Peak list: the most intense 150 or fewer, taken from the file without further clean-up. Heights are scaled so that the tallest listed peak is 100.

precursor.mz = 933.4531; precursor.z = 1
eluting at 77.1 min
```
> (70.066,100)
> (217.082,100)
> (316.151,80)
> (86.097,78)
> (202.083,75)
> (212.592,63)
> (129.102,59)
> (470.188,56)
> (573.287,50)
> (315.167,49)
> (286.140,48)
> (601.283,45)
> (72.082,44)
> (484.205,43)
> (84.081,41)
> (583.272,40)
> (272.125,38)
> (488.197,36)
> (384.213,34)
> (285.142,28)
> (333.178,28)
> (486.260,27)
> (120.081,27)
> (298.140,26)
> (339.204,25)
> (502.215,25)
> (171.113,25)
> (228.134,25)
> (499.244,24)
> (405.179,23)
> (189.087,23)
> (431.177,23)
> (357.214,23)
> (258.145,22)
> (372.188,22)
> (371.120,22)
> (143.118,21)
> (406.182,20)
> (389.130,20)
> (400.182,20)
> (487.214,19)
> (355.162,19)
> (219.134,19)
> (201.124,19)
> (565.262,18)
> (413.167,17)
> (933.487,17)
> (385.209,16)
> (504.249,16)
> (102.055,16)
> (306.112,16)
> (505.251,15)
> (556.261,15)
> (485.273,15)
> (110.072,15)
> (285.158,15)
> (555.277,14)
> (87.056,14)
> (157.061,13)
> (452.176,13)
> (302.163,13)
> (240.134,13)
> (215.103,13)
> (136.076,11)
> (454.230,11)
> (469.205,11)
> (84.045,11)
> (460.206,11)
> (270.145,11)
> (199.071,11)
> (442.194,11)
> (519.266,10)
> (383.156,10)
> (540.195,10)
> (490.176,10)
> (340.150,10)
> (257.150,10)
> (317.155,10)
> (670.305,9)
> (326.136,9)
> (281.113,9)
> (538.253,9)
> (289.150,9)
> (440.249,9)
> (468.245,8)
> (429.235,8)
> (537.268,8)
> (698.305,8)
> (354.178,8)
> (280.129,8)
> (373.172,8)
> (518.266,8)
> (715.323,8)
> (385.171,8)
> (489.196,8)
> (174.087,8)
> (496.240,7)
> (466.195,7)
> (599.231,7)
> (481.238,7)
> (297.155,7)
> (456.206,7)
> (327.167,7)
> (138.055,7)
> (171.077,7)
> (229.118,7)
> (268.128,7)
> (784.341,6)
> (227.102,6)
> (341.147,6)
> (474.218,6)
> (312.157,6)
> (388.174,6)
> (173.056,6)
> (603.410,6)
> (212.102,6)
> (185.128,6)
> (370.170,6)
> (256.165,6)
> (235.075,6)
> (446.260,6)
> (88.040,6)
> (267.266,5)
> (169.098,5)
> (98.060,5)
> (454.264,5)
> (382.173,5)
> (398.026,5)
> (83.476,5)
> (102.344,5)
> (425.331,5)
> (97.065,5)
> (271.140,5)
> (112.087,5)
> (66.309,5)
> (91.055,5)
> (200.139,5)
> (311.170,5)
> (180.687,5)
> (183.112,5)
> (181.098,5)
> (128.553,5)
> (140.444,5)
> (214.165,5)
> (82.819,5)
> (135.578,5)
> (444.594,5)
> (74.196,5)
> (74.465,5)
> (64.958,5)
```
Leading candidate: SEVDGLNSL (almost certain, 99%)
Molecular formula: C38H64N10O17 | Calculated mass: 932.4451 Da | Intensity explained: 40% | Backbone bonds with an ion: 6 of 8 | Protein match: E3 ubiquitin-protein ligase MYCBP2 (MYCBP2, O75592) | Protein positions: 1710-1718 | Taxon: Homo sapiens | Precursor neutral mass: 932.446 Da
Peak identities: [(72.082, "imm. V"), (84.045, "imm. E-H2O"), (86.097, "imm. L/I"), (87.056, "imm. N"), (88.040, "imm. D"), (102.055, "imm. E"), (189.087, "a2"), (201.124, "y2-H2O"), (217.082, "b2"), (219.134, "y2"), (272.125, "int. VDG"), (285.158, "int. GLN"), (286.140, "int. DGL"), (315.167, "y3-H2O"), (316.151, "b3"), (317.155, "b3 iso1"), (333.178, "y3"), (372.188, "int. GLNS"), (385.209, "int. VDGL"), (400.182, "int. DGLN"), (413.167, "b4-H2O"), (429.235, "y4-NH3"), (431.177, "b4"), (446.260, "y4"), (460.206, "a5"), (470.188, "b5-H2O"), (485.273, "y5-H2O"), (486.260, "y5-NH3"), (488.197, "b5"), (573.287, "a6"), (583.272, "b6-H2O"), (601.283, "b6"), (698.305, "b7-NH3"), (715.323, "b7"), (784.341, "b8-H2O")]

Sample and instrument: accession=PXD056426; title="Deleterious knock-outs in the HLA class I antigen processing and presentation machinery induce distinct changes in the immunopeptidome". Species: Homo sapiens. Experimental condition: strain: HAP1; material: cultured cells; extract: HLA class I immunopeptides (W6/32 immunoprecipitation). Note that the peptides were measured with no protease digestion. Instrument and fragmentation method: Q Exactive HF, HCD.